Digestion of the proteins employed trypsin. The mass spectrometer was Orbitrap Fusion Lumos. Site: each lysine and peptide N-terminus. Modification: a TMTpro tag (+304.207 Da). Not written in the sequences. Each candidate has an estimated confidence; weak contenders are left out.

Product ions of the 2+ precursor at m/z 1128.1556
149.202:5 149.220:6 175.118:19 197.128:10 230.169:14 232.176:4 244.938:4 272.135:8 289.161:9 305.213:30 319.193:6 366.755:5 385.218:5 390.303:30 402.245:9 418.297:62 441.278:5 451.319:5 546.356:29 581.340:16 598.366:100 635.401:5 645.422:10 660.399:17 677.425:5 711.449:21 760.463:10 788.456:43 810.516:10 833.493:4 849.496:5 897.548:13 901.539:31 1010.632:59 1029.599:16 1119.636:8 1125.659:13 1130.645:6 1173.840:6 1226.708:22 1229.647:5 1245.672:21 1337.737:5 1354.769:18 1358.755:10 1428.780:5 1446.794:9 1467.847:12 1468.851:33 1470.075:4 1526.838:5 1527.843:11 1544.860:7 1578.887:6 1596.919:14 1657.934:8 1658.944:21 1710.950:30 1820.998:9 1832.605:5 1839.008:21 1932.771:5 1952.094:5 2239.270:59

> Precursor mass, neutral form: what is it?
Using (m/z − 1.00728) × 2, the mass is 2254.297 Da.

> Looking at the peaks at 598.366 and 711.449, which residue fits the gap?
For a gap of 113.083, the match is leucine or isoleucine (L/I), with residue mass 113.084.

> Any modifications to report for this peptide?
No modification to report.

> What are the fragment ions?
y1 at 175.118; y2 at 289.161; y3 at 402.245; y5 at 598.366; y6 at 711.449; y7 at 810.516; y8 at 897.548; y9 at 1010.632; y10 at 1125.659; y11 at 1226.708; y12 at 1354.769; y13 at 1467.847; b1 at 418.297; b2 at 546.356; b3 at 660.399; b4 at 788.456; b5 at 901.539; b6 at 1029.599; b7 at 1130.645; b8 at 1245.672; b9 at 1358.755; b11 at 1544.860; b12 at 1657.934; y2-NH3 at 272.135; y3-NH3 at 385.218; y5-NH3 at 581.340; y12-NH3 at 1337.737; y14-NH3 at 1578.887; b11-H2O at 1526.838; a1 at 390.303; a4 at 760.463; p-NH3^2 at 1119.636; internal PV at 197.128; tag ion at 305.213

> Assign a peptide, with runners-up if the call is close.
LQNQLQTDLSVIPVINR
Probability correct: 0.99

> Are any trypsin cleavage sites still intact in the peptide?
No site was missed.

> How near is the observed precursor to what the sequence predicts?
Calculated m/z 1128.1558 implies an error of -0.1 ppm.

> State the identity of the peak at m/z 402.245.
At m/z 402.245: y3, corresponding to the last 3 residues (INR), charge 1+.